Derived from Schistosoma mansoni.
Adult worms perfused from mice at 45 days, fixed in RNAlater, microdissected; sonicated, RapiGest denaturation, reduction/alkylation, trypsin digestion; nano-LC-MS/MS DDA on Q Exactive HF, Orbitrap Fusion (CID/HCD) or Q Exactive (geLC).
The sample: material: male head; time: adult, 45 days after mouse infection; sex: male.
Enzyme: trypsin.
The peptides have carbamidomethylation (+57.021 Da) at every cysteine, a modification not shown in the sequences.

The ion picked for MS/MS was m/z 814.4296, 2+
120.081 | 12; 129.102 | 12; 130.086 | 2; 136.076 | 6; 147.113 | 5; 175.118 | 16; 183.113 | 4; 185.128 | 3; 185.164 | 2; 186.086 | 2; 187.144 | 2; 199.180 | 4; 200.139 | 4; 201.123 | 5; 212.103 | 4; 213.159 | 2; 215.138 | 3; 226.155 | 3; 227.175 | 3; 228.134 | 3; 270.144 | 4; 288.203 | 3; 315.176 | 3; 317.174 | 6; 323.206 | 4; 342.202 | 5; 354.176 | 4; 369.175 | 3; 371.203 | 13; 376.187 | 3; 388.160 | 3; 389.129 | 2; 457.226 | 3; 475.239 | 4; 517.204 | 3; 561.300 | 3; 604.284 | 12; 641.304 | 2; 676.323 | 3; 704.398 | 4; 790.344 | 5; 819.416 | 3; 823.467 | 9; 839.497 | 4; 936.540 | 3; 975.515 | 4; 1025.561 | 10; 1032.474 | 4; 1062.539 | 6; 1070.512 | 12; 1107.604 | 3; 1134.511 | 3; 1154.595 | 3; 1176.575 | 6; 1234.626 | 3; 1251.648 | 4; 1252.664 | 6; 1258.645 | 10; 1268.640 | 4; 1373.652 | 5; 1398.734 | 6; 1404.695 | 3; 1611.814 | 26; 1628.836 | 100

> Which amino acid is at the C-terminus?
Arginine [R].

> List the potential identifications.
* QTFGSGNLSTALYIR 99%

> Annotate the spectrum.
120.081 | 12 [imm F]; 129.102 | 12 [?]; 130.086 | 2 [?]; 136.076 | 6 [imm Y]; 147.113 | 5 [?]; 175.118 | 16 [y1]; 183.113 | 4 [?]; 185.128 | 3 [?]; 185.164 | 2 [?]; 186.086 | 2 [?]; 187.144 | 2 [?]; 199.180 | 4 [?]; 200.139 | 4 [?]; 201.123 | 5 [?]; 212.103 | 4 [b2-H2O]; 213.159 | 2 [?]; 215.138 | 3 [?]; 226.155 | 3 [?]; 227.175 | 3 [?]; 228.134 | 3 [?]; 270.144 | 4 [?]; 288.203 | 3 [y2]; 315.176 | 3 [?]; 317.174 | 6 [?]; 323.206 | 4 [?]; 342.202 | 5 [?]; 354.176 | 4 [?]; 369.175 | 3 [?]; 371.203 | 13 [?]; 376.187 | 3 [?]; 388.160 | 3 [?]; 389.129 | 2 [?]; 457.226 | 3 [?]; 475.239 | 4 [?]; 517.204 | 3 [?]; 561.300 | 3 [?]; 604.284 | 12 [?]; 641.304 | 2 [?]; 676.323 | 3 [?]; 704.398 | 4 [?]; 790.344 | 5 [?]; 819.416 | 3 [?]; 823.467 | 9 [y7]; 839.497 | 4 [?]; 936.540 | 3 [y8]; 975.515 | 4 [?]; 1025.561 | 10 [?]; 1032.474 | 4 [?]; 1062.539 | 6 [?]; 1070.512 | 12 [?]; 1107.604 | 3 [y10]; 1134.511 | 3 [?]; 1154.595 | 3 [?]; 1176.575 | 6 [?]; 1234.626 | 3 [y12-NH3]; 1251.648 | 4 [?]; 1252.664 | 6 [?]; 1258.645 | 10 [?]; 1268.640 | 4 [?]; 1373.652 | 5 [?]; 1398.734 | 6 [y13]; 1404.695 | 3 [?]; 1611.814 | 26 [?]; 1628.836 | 100 [?]

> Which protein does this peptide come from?
Glycos_transf_1 domain-containing protein (A0A5K4F0U1), residues 9 to 23.

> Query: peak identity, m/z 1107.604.
It is y10 at m/z 1107.604: the last 10 residues (GNLSTALYIR), charge 1+.

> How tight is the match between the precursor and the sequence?
Theoretical m/z = 814.4256, thus error = +5.0 ppm.

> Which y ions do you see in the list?
y1, y2, y7, y8, y10 and y13.